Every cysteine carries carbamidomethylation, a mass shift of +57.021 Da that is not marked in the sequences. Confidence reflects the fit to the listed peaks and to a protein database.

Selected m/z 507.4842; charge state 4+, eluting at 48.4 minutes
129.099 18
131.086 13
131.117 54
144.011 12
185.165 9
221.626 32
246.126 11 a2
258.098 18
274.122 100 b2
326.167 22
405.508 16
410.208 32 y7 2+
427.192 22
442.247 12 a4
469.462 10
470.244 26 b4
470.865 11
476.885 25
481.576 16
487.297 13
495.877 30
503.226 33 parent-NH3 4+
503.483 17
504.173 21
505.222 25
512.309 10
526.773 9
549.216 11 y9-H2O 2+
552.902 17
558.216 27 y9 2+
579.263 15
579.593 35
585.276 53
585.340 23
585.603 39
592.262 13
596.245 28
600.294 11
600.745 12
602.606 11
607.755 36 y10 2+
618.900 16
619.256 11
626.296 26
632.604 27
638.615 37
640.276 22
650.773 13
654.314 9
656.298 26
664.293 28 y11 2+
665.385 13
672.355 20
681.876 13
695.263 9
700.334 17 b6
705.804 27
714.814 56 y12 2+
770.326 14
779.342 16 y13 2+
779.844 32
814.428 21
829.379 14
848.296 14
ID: ICPVETLVEEAIQCAEK with a calcium ion in place of two protons (+37.947 Da); the site is not settled
Chance of being right: 0.30

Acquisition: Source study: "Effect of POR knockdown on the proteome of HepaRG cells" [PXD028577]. Material from Homo sapiens was analysed. Conditions of this sample: strain: HepaRG; material: differentiated HepaRG cells; genotype: vector control. The digest was prepared with trypsin. Run on 6550 iFunnel Q-TOF LC/MS.